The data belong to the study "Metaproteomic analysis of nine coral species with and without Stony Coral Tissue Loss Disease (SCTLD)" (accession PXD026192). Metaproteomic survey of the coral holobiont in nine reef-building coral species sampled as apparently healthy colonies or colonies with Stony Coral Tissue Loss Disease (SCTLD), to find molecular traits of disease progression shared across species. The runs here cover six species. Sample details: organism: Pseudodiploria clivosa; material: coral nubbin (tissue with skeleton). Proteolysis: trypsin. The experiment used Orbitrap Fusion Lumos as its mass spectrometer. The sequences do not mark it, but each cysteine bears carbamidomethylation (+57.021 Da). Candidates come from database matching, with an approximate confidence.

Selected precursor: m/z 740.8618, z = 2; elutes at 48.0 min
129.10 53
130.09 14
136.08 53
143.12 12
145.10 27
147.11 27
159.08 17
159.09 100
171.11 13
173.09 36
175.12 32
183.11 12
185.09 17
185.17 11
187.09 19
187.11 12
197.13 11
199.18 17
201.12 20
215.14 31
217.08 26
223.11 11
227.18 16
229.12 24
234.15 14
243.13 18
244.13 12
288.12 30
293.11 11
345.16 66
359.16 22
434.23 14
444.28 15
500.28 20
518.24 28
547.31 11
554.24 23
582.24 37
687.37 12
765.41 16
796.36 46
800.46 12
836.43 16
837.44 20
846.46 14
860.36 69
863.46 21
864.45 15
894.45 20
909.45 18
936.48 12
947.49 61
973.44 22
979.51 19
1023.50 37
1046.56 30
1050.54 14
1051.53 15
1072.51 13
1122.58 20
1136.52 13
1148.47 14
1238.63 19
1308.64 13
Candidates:
  TAAN[+0.9840]VEEAFIN[+0.9840]TAK | high
Modified residues: deamidation on N4 and deamidation on N11
Explained intensity: 23%
Cleavages seen: 9 of 13
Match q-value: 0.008
Order taken from the database: T1-A2, A8-F9, N11-A13
Explained peaks:
| m/z | ion |
|---|---|
| 129.10 | y1-H2O |
| 130.09 | y1-NH3 |
| 145.10 | a2 |
| 147.11 | y1 |
| 173.09 | b2 |
| 201.12 | y2-NH3 |
| 244.13 | b3 |
| 359.16 | b4 |
| 434.23 | y4 |
| 547.31 | y5 |
| 765.41 | y7 |
| 894.45 | y8 |
| 1023.50 | y9 |
| 1122.58 | y10 |
| 1308.64 | y12 |